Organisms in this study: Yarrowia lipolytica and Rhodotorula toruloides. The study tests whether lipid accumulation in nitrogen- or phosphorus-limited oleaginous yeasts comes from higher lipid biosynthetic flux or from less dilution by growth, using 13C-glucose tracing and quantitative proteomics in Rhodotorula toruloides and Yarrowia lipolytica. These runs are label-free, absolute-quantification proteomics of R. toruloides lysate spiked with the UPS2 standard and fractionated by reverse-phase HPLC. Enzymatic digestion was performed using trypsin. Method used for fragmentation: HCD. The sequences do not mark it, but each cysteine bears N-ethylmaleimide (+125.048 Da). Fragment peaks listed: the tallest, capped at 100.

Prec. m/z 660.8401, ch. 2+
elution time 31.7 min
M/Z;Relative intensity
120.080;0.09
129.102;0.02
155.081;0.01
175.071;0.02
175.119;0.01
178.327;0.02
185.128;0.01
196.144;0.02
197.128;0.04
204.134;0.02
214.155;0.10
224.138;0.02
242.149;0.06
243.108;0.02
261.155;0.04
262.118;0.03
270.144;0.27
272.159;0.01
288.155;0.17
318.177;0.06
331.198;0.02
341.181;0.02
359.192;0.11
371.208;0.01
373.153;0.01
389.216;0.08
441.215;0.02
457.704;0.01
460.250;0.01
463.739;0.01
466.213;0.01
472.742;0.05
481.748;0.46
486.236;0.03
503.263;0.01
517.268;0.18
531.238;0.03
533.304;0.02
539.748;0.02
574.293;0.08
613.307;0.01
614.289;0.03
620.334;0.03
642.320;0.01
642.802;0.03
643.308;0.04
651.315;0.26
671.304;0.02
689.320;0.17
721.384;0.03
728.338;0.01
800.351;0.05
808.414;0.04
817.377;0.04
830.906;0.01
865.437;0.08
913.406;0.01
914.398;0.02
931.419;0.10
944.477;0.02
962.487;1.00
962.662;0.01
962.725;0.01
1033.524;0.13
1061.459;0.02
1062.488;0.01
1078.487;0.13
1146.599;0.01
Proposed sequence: SSIAPGSTSGTLSR - almost certain, 99%
Mods: none | Monoisotopic mass: 1319.6681 Da | Mass error: -1.9 ppm | Matched intensity: 59% | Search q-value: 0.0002 | Observed mass: 1319.666 Da | Cleavage: one end was not made by the enzyme | Order not fixed by the main ion series: G10-S13
Assigned peaks: 962.487 is y10; 481.748 is y10²⁺; 270.144 is b3-H2O; 517.268 is y11²⁺; 288.155 is b3; 1033.524 is y11; 359.192 is b4; 865.437 is y9; 472.742 is y10-H2O²⁺; 808.414 is y8; 620.334 is y6; 721.384 is y7; 944.477 is y10-H2O; 341.181 is b4-H2O; 175.071 is b2; 331.198 is a4; 533.304 is y5; 155.081 is int. PG; 1146.599 is y12; 175.119 is y1; 185.128 is int. IA; 272.159 is int. SIA